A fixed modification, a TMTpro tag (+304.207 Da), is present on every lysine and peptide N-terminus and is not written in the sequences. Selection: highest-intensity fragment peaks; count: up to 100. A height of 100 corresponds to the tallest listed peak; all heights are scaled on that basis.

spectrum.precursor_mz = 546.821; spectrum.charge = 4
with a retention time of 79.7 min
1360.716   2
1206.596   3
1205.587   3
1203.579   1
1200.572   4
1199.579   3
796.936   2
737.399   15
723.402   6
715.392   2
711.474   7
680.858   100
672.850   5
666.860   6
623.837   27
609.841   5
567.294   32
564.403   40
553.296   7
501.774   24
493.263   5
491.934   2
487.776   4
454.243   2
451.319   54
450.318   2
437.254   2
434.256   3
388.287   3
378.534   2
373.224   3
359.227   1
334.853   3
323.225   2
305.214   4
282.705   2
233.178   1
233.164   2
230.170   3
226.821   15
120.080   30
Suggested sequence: RFHQEMLNLFLK, almost certain
PTMs: only the fixed ones
Molecular formula: C89[13C]14H164N22[15N]4O23S
Calculated monoisotopic mass: 2183.2534 Da
Share of listed intensity explained: 81%
Stretches of unproven order: R1-H3
Peaks accounted for:
680.858  b8++
451.319  y1
564.403  y2
567.294  b6++
120.080  imm(F)
623.837  b7++
501.774  b5++
737.399  b9++
711.474  y3
493.263  b5-NH3++
305.214  whole tag
334.853  b5+++
373.224  b3++
437.254  b4++
491.934  b9+++
282.705  y2++
1360.716  b8
378.534  b6+++
454.243  b8+++

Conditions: Proteolysis was carried out with trypsin. Data were collected on Orbitrap Fusion Lumos.